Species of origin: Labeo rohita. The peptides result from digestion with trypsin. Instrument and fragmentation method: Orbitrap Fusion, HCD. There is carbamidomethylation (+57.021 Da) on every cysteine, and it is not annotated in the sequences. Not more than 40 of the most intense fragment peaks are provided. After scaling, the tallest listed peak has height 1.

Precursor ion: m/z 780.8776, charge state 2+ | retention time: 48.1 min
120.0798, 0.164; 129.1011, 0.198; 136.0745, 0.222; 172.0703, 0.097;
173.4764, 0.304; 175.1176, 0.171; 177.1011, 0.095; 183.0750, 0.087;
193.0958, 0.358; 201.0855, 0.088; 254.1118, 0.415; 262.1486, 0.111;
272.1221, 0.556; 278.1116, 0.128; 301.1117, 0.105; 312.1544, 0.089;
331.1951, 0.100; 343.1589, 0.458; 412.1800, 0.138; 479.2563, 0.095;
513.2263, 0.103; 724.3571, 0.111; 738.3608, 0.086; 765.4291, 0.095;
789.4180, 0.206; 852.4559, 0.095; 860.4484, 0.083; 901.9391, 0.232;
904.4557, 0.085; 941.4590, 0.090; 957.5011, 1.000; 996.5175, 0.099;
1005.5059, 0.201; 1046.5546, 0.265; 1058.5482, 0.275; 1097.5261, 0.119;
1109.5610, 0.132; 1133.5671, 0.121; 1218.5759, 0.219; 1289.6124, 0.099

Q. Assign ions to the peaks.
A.
- y1 +R, 175.12
- y2 +S, 262.15
- y7, 789.42
- y8 +A, 860.45
- y9 +P, 957.50
- y9++, 479.26
- y10 +T, 1058.55
- y11 +C, 1218.58
- y12 +A, 1289.61
- y14++ +SA, 724.36
- b2 +(ac)-AS, 201.09
- b3 +A, 272.12
- b4 +A, 343.16
- b2-H2O, 183.08
- b3-H2O, 254.11

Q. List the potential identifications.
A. (ac)-ASAACTPAGQQTLSR (confident)

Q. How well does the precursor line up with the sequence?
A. Referenced to the computed m/z of 780.8754, the error is +2.8 ppm.

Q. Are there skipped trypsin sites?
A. It has none.

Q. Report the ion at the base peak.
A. The m/z 957.5011 peak is y9, meaning the last 9 residues (PAGQQTLSR), charge 1+.